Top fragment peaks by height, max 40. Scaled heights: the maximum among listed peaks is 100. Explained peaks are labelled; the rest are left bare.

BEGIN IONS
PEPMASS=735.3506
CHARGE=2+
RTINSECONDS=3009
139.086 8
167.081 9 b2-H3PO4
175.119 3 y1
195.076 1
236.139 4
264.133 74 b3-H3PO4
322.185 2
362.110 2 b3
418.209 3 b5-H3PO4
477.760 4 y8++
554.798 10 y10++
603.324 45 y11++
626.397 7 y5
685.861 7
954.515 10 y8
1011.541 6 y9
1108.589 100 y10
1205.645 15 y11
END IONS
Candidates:
* S[Phospho]PPPGPAC[Carbamidomethyl]PLLQR - 99%
Modified residues: phosphorylation on S1 and carbamidomethylation on C8; Elemental formula: C61H101N18O20PS; Calculated monoisotopic mass: 1468.6898 Da; Backbone bonds with an ion: 6 of 12; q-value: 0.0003; Protein: Rho GTPase-activating protein 9 (ARHGAP9, Q9BRR9); Organism: Homo sapiens; Neutral mass: 1468.687 Da; Order taken from the database: S1-P2, P6-C8, P9-Q12

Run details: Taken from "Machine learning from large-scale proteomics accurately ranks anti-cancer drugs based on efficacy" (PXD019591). Sample origin: Homo sapiens. The sample: material: cancer cell line. For digestion, trypsin was used. Data acquired on Q Exactive Plus.